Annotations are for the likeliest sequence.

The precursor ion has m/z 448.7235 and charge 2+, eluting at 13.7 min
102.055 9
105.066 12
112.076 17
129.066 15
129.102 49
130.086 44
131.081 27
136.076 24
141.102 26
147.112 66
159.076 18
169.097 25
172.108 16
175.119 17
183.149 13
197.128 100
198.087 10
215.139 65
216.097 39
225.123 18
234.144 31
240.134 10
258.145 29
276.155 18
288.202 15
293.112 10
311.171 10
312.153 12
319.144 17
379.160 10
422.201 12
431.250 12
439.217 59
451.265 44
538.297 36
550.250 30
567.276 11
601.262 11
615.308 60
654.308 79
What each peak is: y1 147.112; y2 276.155; y3 439.217; y4 567.276; y5 654.308; y1-H2O 129.102; y1-NH3 130.086; y2-H2O 258.145; y4-NH3 550.250; y5-NH3++ 319.144; b2-H2O 225.123; b3-H2O 312.153; a1 102.055; a2 215.139; int(SQ-H2O) 198.087; int(SQ) 216.097; int(YE) 293.112; int(SQY) 379.160; Y immonium 136.076
Sequence: ELSQYEK
Est. probability: 99%
Elemental formula: C39H61N9O15 | Backbone bonds with an ion: 5 of 6 | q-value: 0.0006 | Stretches of unproven order: E1-L2

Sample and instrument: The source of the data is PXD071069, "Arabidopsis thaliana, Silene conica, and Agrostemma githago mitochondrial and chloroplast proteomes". Conditions of this sample: organism: Arabidopsis thaliana; strain: Col-0; material: purified chloroplasts from rosette leaves; time: about 9 weeks after sowing; medium: potting mix, short day (10 h light); extract: PreOmics iST lysis, S-trap tryptic digest. The digest was prepared with trypsin. The fragmentation method was HCD, and the measurements were made on Q Exactive HF.